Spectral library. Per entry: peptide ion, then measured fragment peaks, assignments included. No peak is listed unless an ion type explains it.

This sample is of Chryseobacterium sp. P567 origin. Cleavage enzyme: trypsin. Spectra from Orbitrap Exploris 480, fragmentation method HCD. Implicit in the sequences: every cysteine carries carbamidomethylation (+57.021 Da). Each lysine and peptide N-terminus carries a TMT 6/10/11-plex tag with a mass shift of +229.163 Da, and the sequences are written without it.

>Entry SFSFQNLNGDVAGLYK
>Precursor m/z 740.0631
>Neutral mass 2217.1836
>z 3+
539.339 ... 100 y2
709.444 ... 99 y4
376.276 ... 78 y1
780.481 ... 78 y5
940.471 ... 76 b6
826.428 ... 64 b5
230.170 ... 58 cleaved tag
120.081 ... 57 immonium F
551.302 ... 56 b3
698.371 ... 54 b4
136.076 ... 28 immonium Y
1053.559 ... 23 b7
652.422 ... 21 y3
228.134 ... 15 NL internal
533.292 ... 15 b3-18
879.549 ... 15 y6
1339.646 ... 15 b10
464.270 ... 15 b2
670.375 ... 14 a4
172.071 ... 14 NG internal
287.098 ... 12 NGD internal
200.139 ... 12 NL-28 internal
243.109 ... 11 QN internal
1322.617 ... 11 b10-17
317.202 ... 11 b1
798.432 ... 10 a5
923.447 ... 10 b6-17
1051.597 ... 10 y8
1165.639 ... 9 y9
143.118 ... 8 VA-28 internal
680.361 ... 8 b4-18
1167.599 ... 7 b8
912.478 ... 7 a6
400.183 ... 6 LNGD internal
1025.566 ... 5 a7
171.113 ... 5 VA internal
523.306 ... 5 a3
276.134 ... 4 FQ internal
436.277 ... 4 a2
995.573 ... 4 y7+i
994.576 ... 4 y7
242.150 ... 4 AGL internal
Est. probability: 0.90

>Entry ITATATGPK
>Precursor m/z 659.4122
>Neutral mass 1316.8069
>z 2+
230.170 ... 100 cleaved tag
975.565 ... 57 y8
343.254 ... 55 b1
530.349 ... 44 y3
315.259 ... 38 a1
631.397 ... 36 y4
473.328 ... 35 y2
616.386 ... 29 b4
803.480 ... 28 y6
687.422 ... 28 b5
444.302 ... 27 b2
702.433 ... 26 y5
874.517 ... 25 y7
788.470 ... 25 b6
515.338 ... 24 b3
650.405 ... 24 precursor-18^2
845.489 ... 15 b7
376.275 ... 14 y1
487.343 ... 6 a3
588.391 ... 5 a4
669.413 ... 4 b5-18
827.483 ... 4 b7-18
760.477 ... 3 a6
957.557 ... 3 y8-18
613.388 ... 3 y4-18
785.469 ... 3 y6-18
497.327 ... 3 b3-18
416.307 ... 3 a2
770.460 ... 2 b6-18
598.379 ... 2 b4-18
316.203 ... 2 y4^2
327.166 ... 2 ATGP internal
173.092 ... 2 TA internal
Est. probability: 0.99